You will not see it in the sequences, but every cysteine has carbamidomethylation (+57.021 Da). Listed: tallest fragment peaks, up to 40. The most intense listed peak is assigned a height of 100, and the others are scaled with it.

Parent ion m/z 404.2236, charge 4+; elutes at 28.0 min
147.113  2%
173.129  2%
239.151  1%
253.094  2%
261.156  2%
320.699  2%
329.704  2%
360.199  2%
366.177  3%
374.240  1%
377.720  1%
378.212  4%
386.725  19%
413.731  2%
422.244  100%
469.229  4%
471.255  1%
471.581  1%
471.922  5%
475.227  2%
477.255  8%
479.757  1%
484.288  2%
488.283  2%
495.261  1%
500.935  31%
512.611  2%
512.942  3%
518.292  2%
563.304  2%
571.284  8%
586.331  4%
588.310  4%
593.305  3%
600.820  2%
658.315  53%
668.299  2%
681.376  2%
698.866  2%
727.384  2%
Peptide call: LSGREIDVRIDRNA (99%)
Measured neutral mass: 1612.865 Da
Interpreted peaks: {"a2+": 173.129, "y3+": 360.199, "y7-NH3++": 413.731, "y7++": 422.244, "y12+++": 471.922, "y4+": 475.227, "y8++": 479.757, "internal-IDVR": 484.288, "y13+++": 500.935, "y5-NH3+": 571.284, "y5+": 588.310, "y10++": 600.820, "y12-NH3++": 698.866, "y6-NH3+": 727.384}
Another precursor seems to contribute: LDHINMNLNK [z=3] - y1+ 147.113, y2+ 261.156, b3+ 366.177, y3+ 374.240, y4+ 488.283, b5+ 593.305

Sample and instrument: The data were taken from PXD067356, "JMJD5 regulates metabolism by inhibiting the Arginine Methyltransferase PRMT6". The study's record names Homo sapiens and Mus musculus. Sample details: genotype: JMJD5 catalytically dead mutant. Digestion enzyme: trypsin. Fragmentation: HCD; instrument: Orbitrap Fusion Lumos.